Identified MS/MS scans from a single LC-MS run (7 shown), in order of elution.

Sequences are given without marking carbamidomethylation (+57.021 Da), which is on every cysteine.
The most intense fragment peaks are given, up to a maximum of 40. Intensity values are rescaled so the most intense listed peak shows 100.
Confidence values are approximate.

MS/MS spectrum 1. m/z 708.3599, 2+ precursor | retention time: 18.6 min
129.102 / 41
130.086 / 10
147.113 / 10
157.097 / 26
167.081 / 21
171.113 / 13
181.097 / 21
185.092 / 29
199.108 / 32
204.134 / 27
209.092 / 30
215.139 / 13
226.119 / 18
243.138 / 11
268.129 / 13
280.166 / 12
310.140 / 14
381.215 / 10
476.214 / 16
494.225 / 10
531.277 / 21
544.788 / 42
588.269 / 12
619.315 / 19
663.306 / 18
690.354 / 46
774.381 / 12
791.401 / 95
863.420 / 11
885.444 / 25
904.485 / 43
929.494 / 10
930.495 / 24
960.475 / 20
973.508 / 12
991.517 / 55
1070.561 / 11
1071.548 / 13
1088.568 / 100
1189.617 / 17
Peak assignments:
| m/z | ion |
|---|---|
| 147.113 | y1 +K |
| 204.134 | y2 +G |
| 619.315 | y6 |
| 690.354 | y7 +A |
| 791.401 | y8 +T |
| 904.485 | y9 +L |
| 991.517 | y10 +S |
| 1088.568 | y11 +P |
| 544.788 | y11^2 |
| 1189.617 | y12 +T |
| 129.102 | y1-H2O |
| 130.086 | y1-NH3 |
| 774.381 | y8-NH3 |
| 973.508 | y10-H2O |
| 1070.561 | y11-H2O |
| 1071.548 | y11-NH3 |
| 209.092 | b2-H2O |
| 310.140 | b3-H2O |
| 494.225 | b5-H2O |
| 199.108 | a2 |
| 157.097 | int. PS-CO |
| 167.081 | int. PS-H2O |
| 185.092 | int. PS |
| 215.139 | int. LT |
Peptide matches:
#1 EPTPSLTASRGDGK	0.99
Matched intensity: 74%; Order taken from the database: E1-P2, S9-D12

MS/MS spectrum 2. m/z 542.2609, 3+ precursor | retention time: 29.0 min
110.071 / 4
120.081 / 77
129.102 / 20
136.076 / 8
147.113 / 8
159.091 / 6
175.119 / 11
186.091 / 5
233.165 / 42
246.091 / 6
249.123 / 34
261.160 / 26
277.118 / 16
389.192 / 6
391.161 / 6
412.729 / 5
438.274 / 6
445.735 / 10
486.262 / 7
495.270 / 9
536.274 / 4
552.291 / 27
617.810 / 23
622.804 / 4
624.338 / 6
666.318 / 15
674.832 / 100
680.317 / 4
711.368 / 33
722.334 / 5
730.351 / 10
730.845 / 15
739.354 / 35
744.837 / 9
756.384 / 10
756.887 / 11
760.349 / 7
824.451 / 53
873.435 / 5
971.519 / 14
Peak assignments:
| m/z | ion |
|---|---|
| 175.119 | y1 +R |
| 389.192 | y7^2 |
| 445.735 | y8^2 +I |
| 495.270 | y9^2 +V |
| 552.291 | y10^2 +N |
| 617.810 | y11^2 +M |
| 674.832 | y12^2 +N |
| 739.354 | y13^2 +E |
| 277.118 | b2 +FE |
| 391.161 | b3 +N |
| 760.349 | y7-NH3 |
| 873.435 | y8-NH3 |
| 971.519 | y9-H2O |
| 486.262 | y9-H2O^2 |
| 666.318 | y12-NH3^2 |
| 730.351 | y13-H2O^2 |
| 730.845 | y13-NH3^2 |
| 249.123 | a2 |
| 246.091 | int. NM |
| 120.081 | imm F |
Peptide matches:
#1 FENMNVICGTAGRR	0.99
Matched intensity: 62%; Order taken from the database: C8-R13

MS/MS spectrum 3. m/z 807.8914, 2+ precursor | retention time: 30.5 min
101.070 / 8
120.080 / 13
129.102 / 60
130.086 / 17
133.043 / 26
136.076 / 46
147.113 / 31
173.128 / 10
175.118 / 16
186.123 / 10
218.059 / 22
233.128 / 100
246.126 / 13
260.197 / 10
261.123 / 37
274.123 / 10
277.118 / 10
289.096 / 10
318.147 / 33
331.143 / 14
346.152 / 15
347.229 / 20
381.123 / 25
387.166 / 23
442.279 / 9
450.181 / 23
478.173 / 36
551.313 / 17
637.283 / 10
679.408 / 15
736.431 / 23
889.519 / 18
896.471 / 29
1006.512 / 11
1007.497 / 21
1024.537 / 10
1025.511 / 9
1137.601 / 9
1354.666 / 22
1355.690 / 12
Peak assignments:
| m/z | ion |
|---|---|
| 147.113 | y1 +K |
| 260.197 | y2 +L |
| 347.229 | y3 +S |
| 551.313 | y5 +GF |
| 679.408 | y6 +K |
| 736.431 | y7 +G |
| 896.471 | y8 +C |
| 1024.537 | y9 +Q |
| 1137.601 | y10 +I |
| 1354.666 | y12 +GC |
| 261.123 | b2 +PY |
| 318.147 | b3 +G |
| 478.173 | b4 +C |
| 129.102 | y1-H2O |
| 130.086 | y1-NH3 |
| 1006.512 | y9-H2O |
| 1007.497 | y9-NH3 |
| 233.128 | a2 |
| 450.181 | a4 |
| 186.123 | int. GK |
| 218.059 | int. GC |
| 246.126 | int. CI-CO |
| 274.123 | int. CI |
| 289.096 | int. QC |
| 331.143 | int. GCI |
| 346.152 | int. CGK |
| 381.123 | int. YGC |
| 101.070 | imm Q |
| 120.080 | imm F |
| 133.043 | imm C(cam) |
| 136.076 | imm Y |
Peptide matches:
#1 PYGCIQCGKGFSLK	0.99
Matched intensity: 86%; Order taken from the database: P1-Y2, G10-F11

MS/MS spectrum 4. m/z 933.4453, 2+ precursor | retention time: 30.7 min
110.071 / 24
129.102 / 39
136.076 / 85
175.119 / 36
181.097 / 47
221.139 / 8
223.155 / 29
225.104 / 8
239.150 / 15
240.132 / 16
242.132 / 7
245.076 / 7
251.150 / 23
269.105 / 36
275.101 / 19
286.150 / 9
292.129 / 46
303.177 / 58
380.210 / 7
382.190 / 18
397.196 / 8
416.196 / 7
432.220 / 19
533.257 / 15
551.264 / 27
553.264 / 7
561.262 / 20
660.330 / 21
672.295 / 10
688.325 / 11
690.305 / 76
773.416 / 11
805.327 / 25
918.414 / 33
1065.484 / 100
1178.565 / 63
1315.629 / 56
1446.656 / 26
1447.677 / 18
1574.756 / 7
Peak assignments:
| m/z | ion |
|---|---|
| 175.119 | y1 +R |
| 303.177 | y2 +Q |
| 432.220 | y3 +E |
| 561.262 | y4 +E |
| 690.305 | y5 +E |
| 805.327 | y6 +D |
| 918.414 | y7 +L |
| 1065.484 | y8 +F |
| 1178.565 | y9 +I |
| 1315.629 | y10 +H |
| 1446.656 | y11 +M |
| 1574.756 | y12 +K |
| 292.129 | b2 +YQ |
| 551.264 | b4 +KM |
| 688.325 | b5 +H |
| 286.150 | y2-NH3 |
| 672.295 | y5-H2O |
| 275.101 | b2-NH3 |
| 533.257 | b4-H2O |
| 660.330 | a5 |
| 223.155 | int. HI-CO |
| 245.076 | int. DE |
| 251.150 | int. HI |
| 269.105 | int. MH |
| 382.190 | int. MHI |
| 110.071 | imm H |
| 136.076 | imm Y |
Peptide matches:
#1 YQKMHIFLDEEEQR	0.99
Matched intensity: 82%; Order taken from the database: Y1-Q2

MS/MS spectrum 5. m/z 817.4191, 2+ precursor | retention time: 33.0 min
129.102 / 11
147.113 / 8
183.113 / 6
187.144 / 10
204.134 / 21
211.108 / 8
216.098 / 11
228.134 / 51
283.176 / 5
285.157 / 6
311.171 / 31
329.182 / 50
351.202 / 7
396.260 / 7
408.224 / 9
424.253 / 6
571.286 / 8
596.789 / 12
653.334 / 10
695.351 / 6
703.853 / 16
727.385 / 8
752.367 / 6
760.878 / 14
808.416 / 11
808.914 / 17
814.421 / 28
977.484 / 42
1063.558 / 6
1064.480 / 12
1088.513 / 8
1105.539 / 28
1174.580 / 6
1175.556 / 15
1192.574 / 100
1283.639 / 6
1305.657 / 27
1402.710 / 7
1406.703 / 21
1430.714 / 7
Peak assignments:
| m/z | ion |
|---|---|
| 147.113 | y1 +K |
| 204.134 | y2 +G |
| 351.202 | y3 +F |
| 408.224 | y4 +G |
| 571.286 | y5 +Y |
| 727.385 | y6 +R |
| 814.421 | y7 +S |
| 977.484 | y8 +Y |
| 1105.539 | y9 +Q |
| 1192.574 | y10 +S |
| 596.789 | y10^2 |
| 1305.657 | y11 +L |
| 653.334 | y11^2 |
| 1406.703 | y12 +T |
| 703.853 | y12^2 |
| 760.878 | y13^2 +N |
| 228.134 | b2 +LN |
| 329.182 | b3 +T |
| 1063.558 | b9 |
| 1283.639 | b11 +YG |
| 1430.714 | b12 +F |
| 129.102 | y1-H2O |
| 1088.513 | y9-NH3 |
| 1175.556 | y10-NH3 |
| 752.367 | y13-NH3^2 |
| 211.108 | b2-NH3 |
| 311.171 | b3-H2O |
| 424.253 | b4-H2O |
| 1402.710 | a12 |
| 808.416 | precursor-H2O^2 |
| 808.914 | precursor-NH3^2 |
| 216.098 | int. NT |
Peptide matches:
#1 LNTLSQYSRYGFGK	0.99
Matched intensity: 91%; Order taken from the database: none

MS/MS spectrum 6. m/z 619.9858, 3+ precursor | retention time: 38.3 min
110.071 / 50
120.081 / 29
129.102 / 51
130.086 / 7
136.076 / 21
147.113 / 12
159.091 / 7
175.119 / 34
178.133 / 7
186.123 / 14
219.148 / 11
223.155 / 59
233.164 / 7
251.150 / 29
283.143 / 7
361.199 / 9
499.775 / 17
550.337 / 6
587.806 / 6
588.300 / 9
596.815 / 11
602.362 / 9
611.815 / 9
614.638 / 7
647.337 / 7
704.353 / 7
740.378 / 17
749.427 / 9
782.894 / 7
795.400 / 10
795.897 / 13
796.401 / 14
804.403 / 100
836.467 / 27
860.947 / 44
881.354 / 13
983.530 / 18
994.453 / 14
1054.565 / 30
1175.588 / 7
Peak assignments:
| m/z | ion |
|---|---|
| 175.119 | y1 +R |
| 550.337 | y4 +VYI |
| 596.815 | y9^2 |
| 647.337 | y10^2 +T |
| 740.378 | y11^2 +W |
| 804.403 | y12^2 +Q |
| 860.947 | y13^2 +I |
| 251.150 | b2 +HI |
| 283.143 | b4^2 +QW |
| 704.353 | b11^2 |
| 1175.588 | y9-NH3 |
| 587.806 | y9-H2O^2 |
| 588.300 | y9-NH3^2 |
| 795.400 | y12-H2O^2 |
| 795.897 | y12-NH3^2 |
| 361.199 | b3-H2O |
| 223.155 | a2 |
| 110.071 | imm H |
| 136.076 | imm Y |
| 159.091 | imm W |
| 796.401 | y12-NH3^2 iso1 |
Peptide matches:
#1 HIQWTPREMEVYIR	0.99
Matched intensity: 61%; Order taken from the database: P6-E10, Y12-I13

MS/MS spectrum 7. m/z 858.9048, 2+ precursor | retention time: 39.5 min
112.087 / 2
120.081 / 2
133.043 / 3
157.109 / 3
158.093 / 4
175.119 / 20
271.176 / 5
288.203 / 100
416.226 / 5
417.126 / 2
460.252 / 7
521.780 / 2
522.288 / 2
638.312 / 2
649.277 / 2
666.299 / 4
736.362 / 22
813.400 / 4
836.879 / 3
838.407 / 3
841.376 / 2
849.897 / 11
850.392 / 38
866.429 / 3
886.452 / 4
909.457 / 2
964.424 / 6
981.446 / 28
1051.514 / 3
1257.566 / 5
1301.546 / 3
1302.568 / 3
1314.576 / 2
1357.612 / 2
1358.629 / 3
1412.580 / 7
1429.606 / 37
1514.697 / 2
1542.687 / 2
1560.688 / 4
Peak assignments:
| m/z | ion |
|---|---|
| 175.119 | y1 +R |
| 288.203 | y2 +L |
| 460.252 | y4 +GD |
| 736.362 | y6 +FE |
| 1051.514 | y9 +SLD |
| 1560.688 | y13 |
| 666.299 | b5 |
| 866.429 | b7 +SL |
| 981.446 | b8 +D |
| 1257.566 | b10 +FE |
| 1314.576 | b11 +G |
| 1429.606 | b12 +D |
| 1542.687 | b13 +L |
| 157.109 | y1-H2O |
| 158.093 | y1-NH3 |
| 271.176 | y2-NH3 |
| 649.277 | b5-NH3 |
| 964.424 | b8-NH3 |
| 1412.580 | b12-NH3 |
| 638.312 | a5 |
| 1514.697 | a13 |
| 849.897 | precursor-H2O^2 |
| 850.392 | precursor-NH3^2 |
| 112.087 | imm R-NH3 |
| 120.081 | imm F |
| 133.043 | imm C(cam) |
Peptide matches:
#1 RSCYVSLDFEGDLR	0.99
Matched intensity: 89%; Order taken from the database: S2-V5, S6-L7, F9-E10

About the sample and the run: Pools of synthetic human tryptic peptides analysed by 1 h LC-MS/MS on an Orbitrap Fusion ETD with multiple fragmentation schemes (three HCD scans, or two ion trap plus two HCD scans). Conditions of this sample: run type: standard. Which fragmentation method? HCD. Sample: chemically synthesised peptides.